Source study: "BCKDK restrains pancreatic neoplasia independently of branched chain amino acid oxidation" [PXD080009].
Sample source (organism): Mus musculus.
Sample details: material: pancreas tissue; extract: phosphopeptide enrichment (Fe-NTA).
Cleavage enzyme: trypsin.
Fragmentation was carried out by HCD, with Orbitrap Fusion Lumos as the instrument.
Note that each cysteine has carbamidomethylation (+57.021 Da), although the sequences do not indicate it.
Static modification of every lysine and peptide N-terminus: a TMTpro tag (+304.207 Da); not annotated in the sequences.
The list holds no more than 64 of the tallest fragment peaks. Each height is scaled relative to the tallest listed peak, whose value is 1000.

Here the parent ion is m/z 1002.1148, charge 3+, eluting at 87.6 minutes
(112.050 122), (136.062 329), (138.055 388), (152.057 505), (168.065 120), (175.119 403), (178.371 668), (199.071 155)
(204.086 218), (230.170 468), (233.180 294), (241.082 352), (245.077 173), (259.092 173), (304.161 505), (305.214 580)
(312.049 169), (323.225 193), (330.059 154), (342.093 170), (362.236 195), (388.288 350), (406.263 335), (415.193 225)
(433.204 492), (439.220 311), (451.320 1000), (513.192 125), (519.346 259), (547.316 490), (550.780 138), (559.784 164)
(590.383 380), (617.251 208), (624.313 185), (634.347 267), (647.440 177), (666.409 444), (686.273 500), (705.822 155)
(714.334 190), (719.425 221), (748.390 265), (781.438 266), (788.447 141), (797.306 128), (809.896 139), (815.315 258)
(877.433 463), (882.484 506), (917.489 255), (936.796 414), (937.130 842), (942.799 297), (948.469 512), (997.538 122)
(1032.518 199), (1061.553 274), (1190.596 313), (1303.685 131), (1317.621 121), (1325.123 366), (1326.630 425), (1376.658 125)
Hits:
#1 GGQSNEALELEEKES[Phospho]S[Phospho]DEER [confident, 99%]
Calculated monoisotopic mass: 3003.3244 Da
Precursor mass error: -0.6 ppm
Explained intensity: 28%
Bonds covered: 13 of 19
Protein: Small integral membrane protein 24 (Smim24, Q0VG18)
Residues: 95-114
Measured neutral mass: 3003.323 Da
Residues whose order the peaks leave open: G2-Q3, E11-K13, E14-D17
Peak identities: 175.119: y1, 304.161: y2, 305.214: cleaved tag, 362.236: b1, 415.193: y3-H2O, 433.204: y3, 547.316: b3, 617.251: y5-H3PO4, 634.347: b4, 748.390: b5, 877.433: b6, 948.469: b7, 997.538: b13++, 1061.553: b8, 1190.596: b9, 1303.685: b10